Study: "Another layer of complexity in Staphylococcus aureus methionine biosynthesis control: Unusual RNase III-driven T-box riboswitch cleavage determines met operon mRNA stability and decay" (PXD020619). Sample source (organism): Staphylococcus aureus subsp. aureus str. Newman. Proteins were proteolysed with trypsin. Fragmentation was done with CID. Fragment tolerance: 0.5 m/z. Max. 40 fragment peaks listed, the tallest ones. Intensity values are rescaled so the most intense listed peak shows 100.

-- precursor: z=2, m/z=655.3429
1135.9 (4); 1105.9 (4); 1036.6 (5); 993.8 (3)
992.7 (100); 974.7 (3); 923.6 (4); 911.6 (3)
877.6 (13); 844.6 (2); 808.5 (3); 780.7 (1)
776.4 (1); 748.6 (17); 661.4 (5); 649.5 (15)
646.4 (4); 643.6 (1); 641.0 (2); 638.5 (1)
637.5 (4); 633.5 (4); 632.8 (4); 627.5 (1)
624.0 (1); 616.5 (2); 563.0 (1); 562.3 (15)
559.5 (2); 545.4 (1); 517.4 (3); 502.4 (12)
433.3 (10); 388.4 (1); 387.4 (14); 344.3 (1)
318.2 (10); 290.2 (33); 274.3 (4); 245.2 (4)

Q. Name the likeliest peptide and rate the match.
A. (cam)-FIDEVFDIVR
Certainty: probable, 85%

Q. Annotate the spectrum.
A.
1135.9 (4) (b(9)); 1105.9 (4) (unassigned); 1036.6 (5) (b(8)); 993.8 (3) (y(8) isotope)
992.7 (100) (y(8)); 974.7 (3) (y(8)-H2O); 923.6 (4) (b(7)); 911.6 (3) (unassigned)
877.6 (13) (y(7)); 844.6 (2) (unassigned); 808.5 (3) (b(6)); 780.7 (1) (unassigned)
776.4 (1) (unassigned); 748.6 (17) (y(6)); 661.4 (5) (b(5)); 649.5 (15) (y(5))
646.4 (4) (precursor-H2O 2+); 643.6 (1) (unassigned); 641.0 (2) (unassigned); 638.5 (1) (unassigned)
637.5 (4) (unassigned); 633.5 (4) (a(5)); 632.8 (4) (unassigned); 627.5 (1) (unassigned)
624.0 (1) (unassigned); 616.5 (2) (unassigned); 563.0 (1) (unassigned); 562.3 (15) (b(4))
559.5 (2) (unassigned); 545.4 (1) (unassigned); 517.4 (3) (unassigned); 502.4 (12) (y(4))
433.3 (10) (b(3)); 388.4 (1) (y(3) isotope); 387.4 (14) (y(3)); 344.3 (1) (unassigned)
318.2 (10) (b(2)); 290.2 (33) (a(2)); 274.3 (4) (y(2)); 245.2 (4) (unassigned)

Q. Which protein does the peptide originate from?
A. Aminopeptidase PepS (pepS, A0A0H3K9D2), residues 174 to 183.